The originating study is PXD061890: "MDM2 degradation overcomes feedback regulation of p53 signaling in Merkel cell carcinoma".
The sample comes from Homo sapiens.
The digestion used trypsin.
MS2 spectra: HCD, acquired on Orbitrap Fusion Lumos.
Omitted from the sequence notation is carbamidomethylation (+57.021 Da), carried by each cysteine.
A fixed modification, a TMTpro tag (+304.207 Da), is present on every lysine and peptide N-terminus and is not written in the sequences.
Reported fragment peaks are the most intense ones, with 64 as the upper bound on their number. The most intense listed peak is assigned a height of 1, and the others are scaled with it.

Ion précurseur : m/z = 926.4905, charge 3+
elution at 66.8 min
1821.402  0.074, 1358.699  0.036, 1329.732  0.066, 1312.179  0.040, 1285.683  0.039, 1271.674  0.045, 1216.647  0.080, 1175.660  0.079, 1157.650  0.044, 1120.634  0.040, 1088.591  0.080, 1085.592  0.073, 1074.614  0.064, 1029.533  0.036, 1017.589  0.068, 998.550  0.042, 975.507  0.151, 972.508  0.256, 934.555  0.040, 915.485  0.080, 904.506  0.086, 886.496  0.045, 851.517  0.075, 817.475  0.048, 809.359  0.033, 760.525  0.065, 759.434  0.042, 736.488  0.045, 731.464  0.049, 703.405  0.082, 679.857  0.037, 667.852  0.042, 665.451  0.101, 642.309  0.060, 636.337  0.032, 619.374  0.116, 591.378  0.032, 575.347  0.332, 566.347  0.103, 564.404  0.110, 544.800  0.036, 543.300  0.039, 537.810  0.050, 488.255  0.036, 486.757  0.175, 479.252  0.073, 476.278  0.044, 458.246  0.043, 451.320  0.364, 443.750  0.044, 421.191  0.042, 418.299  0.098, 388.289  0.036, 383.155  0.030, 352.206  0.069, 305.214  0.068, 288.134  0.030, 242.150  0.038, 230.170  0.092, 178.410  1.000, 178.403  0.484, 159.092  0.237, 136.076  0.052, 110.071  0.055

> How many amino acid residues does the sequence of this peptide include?
Number of residues: 19.

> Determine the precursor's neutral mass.
2776.450 Da, found by subtracting 1.00728 from the m/z and multiplying the difference by 3.

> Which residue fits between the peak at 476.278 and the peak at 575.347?
Gap: 99.069 | Match: valine (V) | Residue mass: 99.068

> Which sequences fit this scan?
1) GNVPSSELQIYTWM[Oxidation]DATLK (99%)

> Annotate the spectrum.
- Imm-Y, 136.076
- Imm-W, 159.092
- whole tag, 305.214
- y1, 451.320
- b2, 476.278
- y2, 564.404
- b3, 575.347
- internal-PSSELQ, 642.309
- y3, 665.451
- y4, 736.488
- b5, 759.434
- y5, 851.517
- y6-CH4SO, 934.555
- b7, 975.507
- y6, 998.550
- b8, 1088.591
- y7-CH4SO, 1120.634
- b9, 1216.647
- y8, 1285.683
- b10, 1329.732

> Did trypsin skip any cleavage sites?
Missed sites: 0.

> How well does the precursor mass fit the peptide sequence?
The expected m/z is 926.4940, making the error -3.8 ppm.